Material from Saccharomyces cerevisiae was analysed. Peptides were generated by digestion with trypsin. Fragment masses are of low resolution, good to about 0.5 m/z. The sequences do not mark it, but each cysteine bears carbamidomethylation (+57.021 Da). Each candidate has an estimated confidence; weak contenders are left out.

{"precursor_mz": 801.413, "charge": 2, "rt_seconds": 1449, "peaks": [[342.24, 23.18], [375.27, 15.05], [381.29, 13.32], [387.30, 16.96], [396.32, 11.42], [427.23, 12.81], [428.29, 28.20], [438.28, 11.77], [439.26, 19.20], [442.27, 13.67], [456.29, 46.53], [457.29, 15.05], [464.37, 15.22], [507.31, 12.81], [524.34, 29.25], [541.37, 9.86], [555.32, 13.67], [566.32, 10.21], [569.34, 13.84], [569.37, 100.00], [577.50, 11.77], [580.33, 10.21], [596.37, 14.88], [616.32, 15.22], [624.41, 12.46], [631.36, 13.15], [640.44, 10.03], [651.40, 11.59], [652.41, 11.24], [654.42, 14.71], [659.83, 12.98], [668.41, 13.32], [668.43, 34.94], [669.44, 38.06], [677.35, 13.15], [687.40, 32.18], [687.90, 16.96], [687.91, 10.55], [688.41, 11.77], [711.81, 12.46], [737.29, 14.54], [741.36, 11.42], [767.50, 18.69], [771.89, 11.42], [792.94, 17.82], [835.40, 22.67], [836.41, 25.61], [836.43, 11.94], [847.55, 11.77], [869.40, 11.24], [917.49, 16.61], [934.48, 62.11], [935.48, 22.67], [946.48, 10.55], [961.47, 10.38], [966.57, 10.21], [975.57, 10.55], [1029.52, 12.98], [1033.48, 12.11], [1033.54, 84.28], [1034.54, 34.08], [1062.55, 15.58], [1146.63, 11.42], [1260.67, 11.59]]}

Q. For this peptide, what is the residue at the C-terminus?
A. It is lysine (K).

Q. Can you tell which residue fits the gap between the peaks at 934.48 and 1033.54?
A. With a residue mass of 99.07, valine (V) matches the gap of 99.06.

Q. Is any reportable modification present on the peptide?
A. Modifications to report: none.

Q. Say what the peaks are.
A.
b3 342.24
y3 375.27
a4 428.29
b4-H2O 438.28
b4-NH3 439.26
b4 456.29
b4 M+1 457.29
a5 541.37
b5 569.37
a6 640.44
b6-NH3 651.40
b6 668.43
y12²⁺ 687.40
b7 767.50
y7 835.40
y8-NH3 917.49
y8 934.48
y8 M+1 935.48
y9 1033.54
y9 M+1 1034.54
y10 1146.63
y11 1260.67

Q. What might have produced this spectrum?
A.
1. DLLNLVVDESEIDK - 99%

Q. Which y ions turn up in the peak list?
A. y3, y7, y8, y9, y10, y11 and y12.

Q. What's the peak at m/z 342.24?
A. m/z: 342.24 | Ion: b3 | Description: the first 3 residues (DLL), charge 1+